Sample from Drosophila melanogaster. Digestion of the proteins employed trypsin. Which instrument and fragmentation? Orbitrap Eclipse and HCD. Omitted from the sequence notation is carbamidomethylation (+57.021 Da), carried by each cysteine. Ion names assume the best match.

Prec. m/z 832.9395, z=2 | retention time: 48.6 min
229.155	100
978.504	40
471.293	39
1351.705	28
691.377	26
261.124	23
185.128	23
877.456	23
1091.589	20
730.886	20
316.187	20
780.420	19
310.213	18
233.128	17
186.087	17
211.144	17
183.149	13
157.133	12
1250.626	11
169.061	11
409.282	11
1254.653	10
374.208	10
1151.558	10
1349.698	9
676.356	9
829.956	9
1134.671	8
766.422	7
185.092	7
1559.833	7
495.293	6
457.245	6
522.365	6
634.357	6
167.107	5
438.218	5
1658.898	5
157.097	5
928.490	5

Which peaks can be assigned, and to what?
471.293: y4+; 634.357: y5+; 691.377: y6+; 877.456: y7+; 978.504: y8+; 1091.589: y9+; 1254.653: y10+; 1351.705: y11+; 676.356: y11++; 185.128: b2+; 157.133: a2+; 374.208: PYI internal

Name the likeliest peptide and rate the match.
{"IAEPYITWGYPNLK": "high, 99%"}

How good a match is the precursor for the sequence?
The calculated m/z equals 832.9378; accordingly, the error equals +2.1 ppm.

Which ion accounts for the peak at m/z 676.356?
For m/z 676.356, the assignment is y11++: the last 11 residues (PYITWGYPNLK), charge 2+.